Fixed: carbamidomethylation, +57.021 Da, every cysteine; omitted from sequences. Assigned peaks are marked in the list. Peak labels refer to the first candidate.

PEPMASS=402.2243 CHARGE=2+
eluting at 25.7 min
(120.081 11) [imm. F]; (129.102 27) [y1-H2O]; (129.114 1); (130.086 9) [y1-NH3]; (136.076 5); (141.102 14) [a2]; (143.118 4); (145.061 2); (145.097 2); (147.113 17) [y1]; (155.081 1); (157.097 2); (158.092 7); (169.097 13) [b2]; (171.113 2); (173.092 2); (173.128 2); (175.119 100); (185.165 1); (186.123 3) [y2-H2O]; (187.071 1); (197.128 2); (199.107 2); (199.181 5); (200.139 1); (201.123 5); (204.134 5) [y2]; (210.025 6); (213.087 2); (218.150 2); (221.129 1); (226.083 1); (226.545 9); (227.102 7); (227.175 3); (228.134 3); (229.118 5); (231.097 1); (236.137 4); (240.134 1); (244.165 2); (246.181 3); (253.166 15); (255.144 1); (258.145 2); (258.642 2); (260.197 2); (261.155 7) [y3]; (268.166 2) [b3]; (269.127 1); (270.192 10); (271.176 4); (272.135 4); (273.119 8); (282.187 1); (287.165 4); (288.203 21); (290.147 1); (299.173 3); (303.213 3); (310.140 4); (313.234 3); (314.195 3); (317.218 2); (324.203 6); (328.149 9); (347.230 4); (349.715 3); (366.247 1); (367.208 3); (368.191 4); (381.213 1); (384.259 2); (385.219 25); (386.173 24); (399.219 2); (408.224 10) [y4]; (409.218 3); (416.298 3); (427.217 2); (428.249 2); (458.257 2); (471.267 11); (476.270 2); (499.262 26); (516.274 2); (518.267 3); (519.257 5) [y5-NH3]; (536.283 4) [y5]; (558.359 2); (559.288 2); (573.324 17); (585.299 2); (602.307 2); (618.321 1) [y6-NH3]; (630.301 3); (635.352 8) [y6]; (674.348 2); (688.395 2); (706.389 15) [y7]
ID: PAVQFGGK (confidence 99%)
Elemental formula: C37H58N10O10; Precursor error: +0.4 ppm; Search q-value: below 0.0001; Species: Fervidobacterium pennivorans; Residues the ladder does not order: none

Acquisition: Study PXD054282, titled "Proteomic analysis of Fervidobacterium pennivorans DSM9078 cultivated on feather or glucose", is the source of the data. The specimen is from Fervidobacterium pennivorans DSM 9078. The sample: strain: DSM 9078; genome: CP003260. Protein cleavage by trypsin. Data were collected on Orbitrap Exploris 480.